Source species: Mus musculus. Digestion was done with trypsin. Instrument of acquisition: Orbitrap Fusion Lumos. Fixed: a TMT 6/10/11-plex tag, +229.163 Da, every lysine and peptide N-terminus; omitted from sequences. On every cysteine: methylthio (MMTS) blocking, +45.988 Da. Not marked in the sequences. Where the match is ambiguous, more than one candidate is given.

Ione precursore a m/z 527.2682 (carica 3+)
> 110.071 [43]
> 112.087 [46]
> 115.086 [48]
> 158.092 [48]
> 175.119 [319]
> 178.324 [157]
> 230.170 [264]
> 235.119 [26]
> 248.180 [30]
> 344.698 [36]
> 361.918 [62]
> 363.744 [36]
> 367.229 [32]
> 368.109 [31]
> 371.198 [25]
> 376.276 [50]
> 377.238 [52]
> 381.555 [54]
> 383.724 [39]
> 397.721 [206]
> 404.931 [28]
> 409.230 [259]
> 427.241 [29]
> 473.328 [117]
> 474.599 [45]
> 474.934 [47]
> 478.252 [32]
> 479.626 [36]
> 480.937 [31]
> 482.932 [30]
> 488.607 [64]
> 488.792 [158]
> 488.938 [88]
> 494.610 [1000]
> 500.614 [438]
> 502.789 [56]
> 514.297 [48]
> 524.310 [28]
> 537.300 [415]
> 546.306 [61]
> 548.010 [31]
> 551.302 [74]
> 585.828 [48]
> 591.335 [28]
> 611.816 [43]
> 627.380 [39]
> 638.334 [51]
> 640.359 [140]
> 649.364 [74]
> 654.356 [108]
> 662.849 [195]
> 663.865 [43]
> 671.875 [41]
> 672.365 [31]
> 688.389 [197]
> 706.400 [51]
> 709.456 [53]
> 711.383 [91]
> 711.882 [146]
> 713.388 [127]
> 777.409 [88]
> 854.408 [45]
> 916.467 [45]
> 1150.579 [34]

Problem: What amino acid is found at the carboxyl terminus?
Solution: R (arginine).

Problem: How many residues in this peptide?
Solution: Its length is 11 residues.

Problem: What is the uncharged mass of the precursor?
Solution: It is 1578.783 Da, since (m/z − 1.00728) × 3 gives that value.

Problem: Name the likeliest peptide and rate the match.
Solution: FSSSRPLS(ph)PHR 99%

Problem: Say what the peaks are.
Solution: 110.071 = imm(H) | 112.087 = imm(R-17) | 158.092 = y1-17 | 175.119 = y1 | 230.170 = tag ion | 235.119 = int(PH) | 344.698 = y6-98^2 | 377.238 = b1 | 397.721 = b5^2 | 409.230 = y3 | 478.252 = y4-98 | 494.610 = p-98^3 | 502.789 = b7^2 | 537.300 = b8-98^2 | 551.302 = b3 | 585.828 = b9-98^2 | 591.335 = y5-98 | 638.334 = b4 | 654.356 = b10-98^2 | 688.389 = y6-98 | 777.409 = b5-17

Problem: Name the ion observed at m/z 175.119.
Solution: Identity of m/z 175.119: y1 - the last residue (R), charge 1+.

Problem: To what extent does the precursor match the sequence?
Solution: The calculated m/z is 527.2696, so the error is -2.7 ppm.

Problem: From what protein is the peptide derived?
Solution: Vinexin (Sorbs3, Q9R1Z8), residues 395 to 405.

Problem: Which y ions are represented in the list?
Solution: y1 and y3.